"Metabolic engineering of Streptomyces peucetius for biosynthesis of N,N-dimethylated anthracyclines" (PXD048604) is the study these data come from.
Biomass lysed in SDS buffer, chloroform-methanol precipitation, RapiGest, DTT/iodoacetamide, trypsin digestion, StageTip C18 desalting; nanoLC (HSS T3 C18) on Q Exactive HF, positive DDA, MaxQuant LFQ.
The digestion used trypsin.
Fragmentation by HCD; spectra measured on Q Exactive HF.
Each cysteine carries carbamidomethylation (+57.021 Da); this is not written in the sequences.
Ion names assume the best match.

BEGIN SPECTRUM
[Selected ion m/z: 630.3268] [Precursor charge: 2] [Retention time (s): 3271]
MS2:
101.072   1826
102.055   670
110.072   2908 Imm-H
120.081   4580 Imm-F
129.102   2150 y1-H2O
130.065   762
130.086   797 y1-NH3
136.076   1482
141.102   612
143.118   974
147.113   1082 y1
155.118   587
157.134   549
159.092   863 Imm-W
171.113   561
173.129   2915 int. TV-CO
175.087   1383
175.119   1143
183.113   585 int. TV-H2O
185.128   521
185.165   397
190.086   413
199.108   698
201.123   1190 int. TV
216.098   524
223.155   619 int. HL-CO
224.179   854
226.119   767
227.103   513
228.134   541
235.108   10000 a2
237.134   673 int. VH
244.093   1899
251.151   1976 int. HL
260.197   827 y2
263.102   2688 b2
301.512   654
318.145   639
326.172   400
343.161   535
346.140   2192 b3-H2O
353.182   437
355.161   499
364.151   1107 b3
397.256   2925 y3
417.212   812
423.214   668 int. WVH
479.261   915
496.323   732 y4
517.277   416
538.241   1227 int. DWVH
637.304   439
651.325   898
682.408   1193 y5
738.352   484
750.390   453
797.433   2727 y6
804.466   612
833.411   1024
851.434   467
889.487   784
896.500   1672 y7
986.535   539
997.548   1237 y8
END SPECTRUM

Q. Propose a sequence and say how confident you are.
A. DFTVDWVHLK
Posterior probability: 99%

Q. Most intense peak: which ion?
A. m/z 235.108 is due to a2, that is, the first 2 residues (DF), charge 1+, minus CO.

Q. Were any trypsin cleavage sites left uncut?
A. Zero missed sites.

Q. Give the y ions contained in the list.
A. y1, y2, y3, y4, y5, y6, y7 and y8.

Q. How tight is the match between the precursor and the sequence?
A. Calculated m/z: 630.3246; error: +3.5 ppm.